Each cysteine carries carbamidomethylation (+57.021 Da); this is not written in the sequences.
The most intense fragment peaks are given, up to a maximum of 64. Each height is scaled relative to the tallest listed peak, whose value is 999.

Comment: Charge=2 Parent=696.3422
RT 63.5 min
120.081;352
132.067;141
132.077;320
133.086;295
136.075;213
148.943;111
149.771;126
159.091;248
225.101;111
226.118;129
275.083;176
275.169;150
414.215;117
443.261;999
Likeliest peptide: NCFDLWIPAGAK (confidence 0.90)
Modified residues: only the fixed ones
Calculated monoisotopic mass: 1390.6704 Da
Precursor mass error: -0.4 ppm
Share of listed intensity explained: 59%
Protein match: YadA domain-containing protein (PROFUN_00089, A0A2P6P0M8)
Residues: 283-294
Measured neutral mass: 1390.670 Da
Fragment assignments:
ion	m/z
immonium F	120.08
immonium W	159.09
int. PAG	226.12
b2+	275.08
y3+	275.17
y5+	443.26

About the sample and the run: Organisms in this study: Lodderomyces parapsilosis and Planoprotostelium fungivorum. Proteolysis was carried out with trypsin. MS instrument: Q Exactive HF.